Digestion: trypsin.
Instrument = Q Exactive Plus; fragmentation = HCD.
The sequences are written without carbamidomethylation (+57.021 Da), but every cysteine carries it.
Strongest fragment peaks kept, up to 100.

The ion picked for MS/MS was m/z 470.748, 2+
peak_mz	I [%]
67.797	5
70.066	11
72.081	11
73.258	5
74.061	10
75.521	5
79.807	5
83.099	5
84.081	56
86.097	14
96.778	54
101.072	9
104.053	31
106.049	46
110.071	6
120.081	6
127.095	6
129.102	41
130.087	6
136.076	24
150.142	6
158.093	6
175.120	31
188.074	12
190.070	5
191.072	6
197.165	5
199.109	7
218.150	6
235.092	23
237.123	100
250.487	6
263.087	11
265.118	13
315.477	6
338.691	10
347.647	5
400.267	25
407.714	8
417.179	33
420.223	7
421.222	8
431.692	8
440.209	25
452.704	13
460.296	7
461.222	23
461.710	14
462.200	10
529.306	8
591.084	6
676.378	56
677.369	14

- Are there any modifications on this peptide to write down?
  Nope.

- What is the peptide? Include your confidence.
  TYFEKPR
Confidence in the match: very high

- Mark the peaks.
  - a2, 237.123
- y5, 676.378
- imm K-NH3, 84.081
- y1, 175.120
- y3, 400.267
- imm Y, 136.076
- b2, 265.118
- imm P, 70.066
- y5²⁺, 338.691
- a1, 74.061
- y4, 529.306
- y6²⁺, 420.223
- imm F, 120.081
- y1-NH3, 158.093

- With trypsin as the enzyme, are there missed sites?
  Count: 0.

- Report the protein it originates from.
  Phospho-2-dehydro-3-deoxyheptonate aldolase, Trp-sensitive (aroH, Q8X5W4, Escherichia coli), residues 92 to 98.

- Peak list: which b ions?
  b2.

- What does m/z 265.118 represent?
  m/z 265.118 represents b2, namely the first 2 residues (TY), charge 1+.